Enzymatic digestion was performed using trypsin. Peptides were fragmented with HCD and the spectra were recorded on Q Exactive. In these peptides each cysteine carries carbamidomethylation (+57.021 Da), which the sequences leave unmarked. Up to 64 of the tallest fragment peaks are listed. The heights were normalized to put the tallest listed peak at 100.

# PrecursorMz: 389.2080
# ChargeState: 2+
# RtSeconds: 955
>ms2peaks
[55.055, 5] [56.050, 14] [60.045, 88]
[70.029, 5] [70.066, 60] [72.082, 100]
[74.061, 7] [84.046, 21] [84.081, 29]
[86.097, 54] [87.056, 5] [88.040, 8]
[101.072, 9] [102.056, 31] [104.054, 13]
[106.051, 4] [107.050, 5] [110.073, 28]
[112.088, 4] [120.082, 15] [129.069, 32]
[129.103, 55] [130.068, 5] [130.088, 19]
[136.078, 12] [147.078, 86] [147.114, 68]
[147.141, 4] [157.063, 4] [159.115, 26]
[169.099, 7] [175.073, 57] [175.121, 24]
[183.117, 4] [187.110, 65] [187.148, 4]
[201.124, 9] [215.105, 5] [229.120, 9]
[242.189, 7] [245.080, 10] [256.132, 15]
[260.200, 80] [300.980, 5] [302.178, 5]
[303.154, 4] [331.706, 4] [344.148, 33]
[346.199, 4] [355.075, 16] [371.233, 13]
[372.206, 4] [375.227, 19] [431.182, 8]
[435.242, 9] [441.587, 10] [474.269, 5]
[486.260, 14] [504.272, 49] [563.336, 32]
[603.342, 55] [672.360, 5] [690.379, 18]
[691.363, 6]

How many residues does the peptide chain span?
7 residues.

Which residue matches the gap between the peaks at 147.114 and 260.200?
The gap amounts to 113.086; the matching residue is leucine or isoleucine (L/I) at residue mass 113.084.

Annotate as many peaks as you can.
147.114 -> y1 +K, 260.200 -> y2 +I, 375.227 -> y3 +D, 504.272 -> y4 +E, 603.342 -> y5 +V, 302.178 -> y5(2+), 690.379 -> y6 +S, 175.073 -> b2 +SS, 129.103 -> y1-18, 130.088 -> y1-17, 242.189 -> y2-18, 486.260 -> y4-18, 672.360 -> y6-18, 157.063 -> b2-18, 256.132 -> b3-18, 60.045 -> a1, 147.078 -> a2, 159.115 -> SV-28 internal, 169.099 -> SV-18 internal, 187.110 -> SV internal, 201.124 -> VE-28 internal, 229.120 -> VE internal, 245.080 -> ED internal, 344.148 -> VED internal, 431.182 -> SVED internal, 72.082 -> Imm-V, 84.046 -> Imm-E-18, 84.081 -> Imm-K-17, 86.097 -> Imm-L/I, 88.040 -> Imm-D, 102.056 -> Imm-E

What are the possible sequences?
SSVEDIK
P(correct): 0.98
Could also be: -

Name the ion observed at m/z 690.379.
The signal at m/z 690.379 corresponds to y6, namely the last 6 residues (SVEDIK), charge 1+.